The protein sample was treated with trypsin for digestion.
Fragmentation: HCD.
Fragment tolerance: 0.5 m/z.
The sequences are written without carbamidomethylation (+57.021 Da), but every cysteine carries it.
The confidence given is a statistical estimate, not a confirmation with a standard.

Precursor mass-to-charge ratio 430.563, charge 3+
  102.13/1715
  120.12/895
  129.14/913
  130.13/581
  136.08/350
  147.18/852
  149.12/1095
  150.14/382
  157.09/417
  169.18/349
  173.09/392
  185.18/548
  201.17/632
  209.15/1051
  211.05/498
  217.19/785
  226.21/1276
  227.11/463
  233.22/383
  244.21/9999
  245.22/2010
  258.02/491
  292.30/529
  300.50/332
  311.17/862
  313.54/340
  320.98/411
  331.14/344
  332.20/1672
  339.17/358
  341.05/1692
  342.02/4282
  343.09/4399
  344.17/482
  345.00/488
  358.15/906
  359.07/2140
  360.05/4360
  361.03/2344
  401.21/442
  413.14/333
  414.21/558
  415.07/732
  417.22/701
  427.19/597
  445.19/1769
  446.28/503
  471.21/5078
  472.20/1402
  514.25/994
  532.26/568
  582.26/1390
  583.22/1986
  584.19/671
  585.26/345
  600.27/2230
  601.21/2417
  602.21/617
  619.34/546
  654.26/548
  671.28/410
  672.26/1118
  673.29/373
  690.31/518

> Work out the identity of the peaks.
y1 at 147.18, y2 at 244.21, y3 at 343.09, y5 at 471.21, y6 at 600.27, y7 at 671.28, b2 at 185.18, b3 at 332.20, b4 at 445.19, b5 at 532.26, b6 at 619.34, b7 at 690.31, y1-H2O at 129.14, y6-NH3 at 583.22, b4-H2O at 427.19, b5-H2O at 514.25, b7-H2O at 672.26, a2 at 157.09, imm(F) at 120.12, b4+i at 446.28, y5+i at 472.20, y6-NH3+i at 584.19, b7-H2O+i at 673.29

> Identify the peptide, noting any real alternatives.
SPFLSSAEGAVPK - 99%

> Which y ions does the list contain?
y1, y2, y3, y5, y6 and y7.

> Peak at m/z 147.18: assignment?
You are looking at y1 at m/z 147.18, which corresponds to the last residue (K), charge 1+.

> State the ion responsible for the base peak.
The signal at m/z 244.21 corresponds to y2, namely the last 2 residues (PK), charge 1+.